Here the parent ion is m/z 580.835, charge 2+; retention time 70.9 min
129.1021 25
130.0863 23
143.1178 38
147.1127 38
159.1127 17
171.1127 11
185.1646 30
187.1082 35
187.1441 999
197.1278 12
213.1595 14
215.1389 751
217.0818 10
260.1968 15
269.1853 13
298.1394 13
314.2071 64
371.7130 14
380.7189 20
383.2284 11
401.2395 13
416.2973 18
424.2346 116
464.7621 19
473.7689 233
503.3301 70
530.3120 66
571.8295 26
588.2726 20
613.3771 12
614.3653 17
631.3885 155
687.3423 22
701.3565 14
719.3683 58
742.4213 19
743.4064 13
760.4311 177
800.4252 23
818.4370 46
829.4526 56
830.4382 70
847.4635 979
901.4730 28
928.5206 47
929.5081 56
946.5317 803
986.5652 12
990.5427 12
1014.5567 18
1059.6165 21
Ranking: {"TLVSEQSRLK": "99%"}
Intensity explained: 95%; Bonds covered: 9 of 9; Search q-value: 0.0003; Protein: Large ribosomal subunit protein uL15 (LOC113508582, A0A7E5X521); Protein positions: 80-89; Organism: Trichoplusia ni; Termini: one end was not made by the enzyme
Assigned peaks:
129.1021 25 y1-H2O
130.0863 23 y1-NH3
143.1178 38 unknown
147.1127 38 y1
159.1127 17 internal-VS-CO
171.1127 11 unknown
185.1646 30 internal-LV-CO
187.1082 35 internal-VS
187.1441 999 a2
197.1278 12 b2-H2O
213.1595 14 internal-LV
215.1389 751 b2
217.0818 10 internal-SE
260.1968 15 y2
269.1853 13 unknown
298.1394 13 unknown
314.2071 64 b3
371.7130 14 y6-H2O++
380.7189 20 y6++
383.2284 11 b4-H2O
401.2395 13 b4
416.2973 18 y3
424.2346 116 y7++
464.7621 19 y8-H2O++
473.7689 233 y8++
503.3301 70 y4
530.3120 66 y9++
571.8295 26 precursor-H2O++
588.2726 20 unknown
613.3771 12 y5-H2O
614.3653 17 y5-NH3
631.3885 155 y5
687.3423 22 unknown
701.3565 14 unknown
719.3683 58 unknown
742.4213 19 y6-H2O
743.4064 13 y6-NH3
760.4311 177 y6
800.4252 23 unknown
818.4370 46 unknown
829.4526 56 y7-H2O
830.4382 70 y7-NH3
847.4635 979 y7
901.4730 28 b8
928.5206 47 y8-H2O
929.5081 56 y8-NH3
946.5317 803 y8
986.5652 12 a9
990.5427 12 unknown
1014.5567 18 b9
1059.6165 21 y9

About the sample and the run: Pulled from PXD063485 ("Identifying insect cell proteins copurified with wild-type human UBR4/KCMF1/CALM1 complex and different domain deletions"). Sample source (organism): Trichoplusia ni. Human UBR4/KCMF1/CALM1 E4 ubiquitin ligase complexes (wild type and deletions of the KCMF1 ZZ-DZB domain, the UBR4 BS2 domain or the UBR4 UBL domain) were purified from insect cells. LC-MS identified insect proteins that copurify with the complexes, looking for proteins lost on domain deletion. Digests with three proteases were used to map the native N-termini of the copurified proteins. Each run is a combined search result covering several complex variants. Experimental condition: strain: High Five cells; material: purified recombinant human UBR4/KCMF1/CALM1 complex with copurified insect proteins; extract: HisTrap affinity and size-exclusion purification. enzyme=trypsin. MS instrument: Orbitrap Exploris 480 | fragmentation: HCD.